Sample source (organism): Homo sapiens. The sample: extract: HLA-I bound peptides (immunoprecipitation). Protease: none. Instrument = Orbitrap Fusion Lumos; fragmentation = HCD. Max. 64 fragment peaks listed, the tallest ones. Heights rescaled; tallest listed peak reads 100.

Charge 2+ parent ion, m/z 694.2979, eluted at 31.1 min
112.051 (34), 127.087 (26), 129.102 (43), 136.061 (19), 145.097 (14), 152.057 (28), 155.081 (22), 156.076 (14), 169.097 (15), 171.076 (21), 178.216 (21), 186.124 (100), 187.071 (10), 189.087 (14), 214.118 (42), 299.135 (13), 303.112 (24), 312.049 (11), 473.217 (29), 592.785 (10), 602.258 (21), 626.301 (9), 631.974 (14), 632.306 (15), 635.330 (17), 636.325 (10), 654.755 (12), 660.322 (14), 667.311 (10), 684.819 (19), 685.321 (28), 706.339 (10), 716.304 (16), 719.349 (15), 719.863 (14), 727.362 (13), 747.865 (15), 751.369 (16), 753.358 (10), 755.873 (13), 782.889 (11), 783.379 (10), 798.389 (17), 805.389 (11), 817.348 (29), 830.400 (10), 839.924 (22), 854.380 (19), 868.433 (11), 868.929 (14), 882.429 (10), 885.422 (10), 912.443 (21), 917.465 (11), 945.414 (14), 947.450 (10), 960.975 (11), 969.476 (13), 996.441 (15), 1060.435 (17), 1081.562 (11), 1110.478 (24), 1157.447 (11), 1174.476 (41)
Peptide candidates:
#1 NVNDQTNEGIM[Oxidation]H [0.99]
Monoisotopic mass: 1386.5834 Da; Share of listed intensity explained: 34%; From protein: Carbamoyl-phosphate synthase [ammonia], mitochondrial (CPS1, P31327); Location: 355-366; Protein's organism: Homo sapiens; Observed mass: 1386.581 Da
Matched peaks: 156.076 is y1; 303.112 is y2; 473.217 is y4; 602.258 is y5; 716.304 is y6; 817.348 is y7; 945.414 is y8; 1060.435 is y9; 1174.476 is y10; 214.118 is b2; 996.441 is y9-CH4SO; 1110.478 is y10-CH4SO; 1157.447 is y10-NH3; 186.124 is a2